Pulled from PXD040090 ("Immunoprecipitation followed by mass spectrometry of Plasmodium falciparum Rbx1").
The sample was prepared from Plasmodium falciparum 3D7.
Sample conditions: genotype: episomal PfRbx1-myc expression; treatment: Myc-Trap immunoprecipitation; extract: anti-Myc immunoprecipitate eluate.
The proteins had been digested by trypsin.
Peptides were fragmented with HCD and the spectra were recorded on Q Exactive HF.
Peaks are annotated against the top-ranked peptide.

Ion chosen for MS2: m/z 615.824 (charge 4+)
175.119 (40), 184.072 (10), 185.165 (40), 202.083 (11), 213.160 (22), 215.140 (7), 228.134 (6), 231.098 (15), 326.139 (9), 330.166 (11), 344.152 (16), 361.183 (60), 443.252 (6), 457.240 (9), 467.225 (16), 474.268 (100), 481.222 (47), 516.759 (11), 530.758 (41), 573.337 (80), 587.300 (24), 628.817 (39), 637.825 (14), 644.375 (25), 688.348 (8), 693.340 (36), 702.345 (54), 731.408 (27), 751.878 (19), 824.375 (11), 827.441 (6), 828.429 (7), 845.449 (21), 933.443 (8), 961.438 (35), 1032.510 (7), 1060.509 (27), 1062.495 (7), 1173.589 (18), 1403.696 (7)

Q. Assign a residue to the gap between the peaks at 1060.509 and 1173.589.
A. Between the peaks lies a gap of 113.080, matching leucine or isoleucine (L/I), for which the residue mass is 113.084.

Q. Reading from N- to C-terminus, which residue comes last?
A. Arginine [R].

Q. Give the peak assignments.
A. 175.119 is y1 | 361.183 is y3 | 474.268 is y4 | 573.337 is y5 | 644.375 is y6 | 731.408 is y7 | 845.449 is y8 | 213.160 is b2 | 443.252 is b4 | 824.375 is b7 | 961.438 is b8 | 481.222 is b8++ | 1060.509 is b9 | 530.758 is b9++ | 1173.589 is b10 | 587.300 is b10++ | 637.825 is b11++ | 702.345 is b12++ | 751.878 is b13++ | 457.240 is y4-NH3 | 827.441 is y8-H2O | 828.429 is y8-NH3 | 628.817 is b11-H2O++ | 693.340 is b12-H2O++ | 185.165 is a2 | 933.443 is a8 | 1032.510 is a9 | 184.072 is internal NS-H2O | 202.083 is internal NS | 215.140 is internal IT | 228.134 is internal LN | 231.098 is internal ET | 330.166 is internal TEV

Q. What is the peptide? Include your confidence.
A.
1. VLETHEDHVITEVLNSAVIGER, confident

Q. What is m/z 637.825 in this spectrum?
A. mz=637.825; ion=b11++; description=the first 11 residues (VLETHEDHVIT), charge 2+